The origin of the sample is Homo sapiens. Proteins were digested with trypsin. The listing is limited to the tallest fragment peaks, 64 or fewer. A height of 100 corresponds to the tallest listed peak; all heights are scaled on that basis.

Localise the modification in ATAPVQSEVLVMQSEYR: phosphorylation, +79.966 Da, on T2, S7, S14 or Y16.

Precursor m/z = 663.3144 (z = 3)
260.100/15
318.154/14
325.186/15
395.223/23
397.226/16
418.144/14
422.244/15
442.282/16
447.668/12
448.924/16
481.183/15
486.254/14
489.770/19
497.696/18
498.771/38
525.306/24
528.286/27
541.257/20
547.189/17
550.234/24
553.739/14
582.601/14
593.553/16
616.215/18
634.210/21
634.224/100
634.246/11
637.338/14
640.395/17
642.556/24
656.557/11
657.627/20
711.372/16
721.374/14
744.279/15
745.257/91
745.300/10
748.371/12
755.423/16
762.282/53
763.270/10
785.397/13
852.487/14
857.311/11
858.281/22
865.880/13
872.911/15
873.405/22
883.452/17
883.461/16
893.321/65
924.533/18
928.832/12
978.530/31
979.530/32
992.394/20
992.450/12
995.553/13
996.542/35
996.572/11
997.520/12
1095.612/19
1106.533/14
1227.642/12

With the modification on Y16 there is a fit to y(2) at 418.144 and y(3) at 547.189; with it on S14 there is not. y(4) at 634.224, y(5) at 762.282 and y(6) at 893.321 will fit Y16 but will not fit S7. The ions y(4) at 634.224, y(5) at 762.282 and y(6) at 893.321 fit Y16 and not T2. Assigned site Y16: ATAPVQSEVLVMQSEY(+79.97)R.

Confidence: very strong
Explained peaks: int. PVQ (325.19) | y(2) (418.14) | b(5)-H2O (422.24) | y(3) (547.19) | y(4)-H2O (616.22) | y(4) (634.22) | b(7)-H2O (637.34) | precursor-NH3³⁺ (657.63) | y(5)-H2O (744.28) | y(5)-NH3 (745.26) | y(5) (762.28) | y(14)²⁺ (872.91) | y(14)²⁺+i (873.41) | b(9) (883.45) | y(6) (893.32) | b(10)-H2O (978.53) | b(10)-H2O+i (979.53) | y(7) (992.39) | b(10) (996.54) | b(11) (1095.61)